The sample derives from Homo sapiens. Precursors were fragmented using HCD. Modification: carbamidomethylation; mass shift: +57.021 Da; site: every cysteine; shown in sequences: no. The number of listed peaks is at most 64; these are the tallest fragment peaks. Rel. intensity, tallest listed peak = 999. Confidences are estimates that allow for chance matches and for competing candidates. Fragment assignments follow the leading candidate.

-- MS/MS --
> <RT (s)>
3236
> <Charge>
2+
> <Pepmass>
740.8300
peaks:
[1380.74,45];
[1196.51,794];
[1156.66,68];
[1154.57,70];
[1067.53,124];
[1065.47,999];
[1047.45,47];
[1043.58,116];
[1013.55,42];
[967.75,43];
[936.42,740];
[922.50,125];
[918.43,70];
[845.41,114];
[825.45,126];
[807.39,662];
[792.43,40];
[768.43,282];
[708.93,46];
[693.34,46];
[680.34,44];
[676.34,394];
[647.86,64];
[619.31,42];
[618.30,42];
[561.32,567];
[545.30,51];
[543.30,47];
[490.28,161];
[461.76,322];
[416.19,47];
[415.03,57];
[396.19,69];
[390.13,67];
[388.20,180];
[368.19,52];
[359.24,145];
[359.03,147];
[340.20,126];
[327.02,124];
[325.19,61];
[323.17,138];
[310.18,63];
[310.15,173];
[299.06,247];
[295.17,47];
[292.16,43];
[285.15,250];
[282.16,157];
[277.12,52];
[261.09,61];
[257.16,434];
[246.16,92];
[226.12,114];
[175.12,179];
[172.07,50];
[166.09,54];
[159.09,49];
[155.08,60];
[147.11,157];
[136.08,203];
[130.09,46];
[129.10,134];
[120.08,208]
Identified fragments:
175.12	y1+ +R
246.16	y2+ +A
359.24	y3+ +L
490.28	y4+ +M
561.32	y5+ +A
676.34	y6+ +N[Deamidated]
807.39	y7+ +M
936.42	y8+ +E
1065.47	y9+ +E
1196.51	y10+ +M
172.07	b3+ +GGG
285.15	b4+ +L
416.19	b5+ +M
918.43	y8-H2O+
1047.45	y9-H2O+
257.16	a4+
388.20	a5+
261.09	int. ME
390.13	int. MEE
Putative peptide: GGGLMEEMN[Deamidated]AMLAR
Estimated confidence: very strong, 99%
Theoretical neutral mass: 1479.6520 Da
Error: -4.4 ppm
Bonds covered: 11 of 13
Protein: Vasodilator-stimulated phosphoprotein (VASP, P50552)
Observed mass: 1479.645 Da
Order taken from the database: none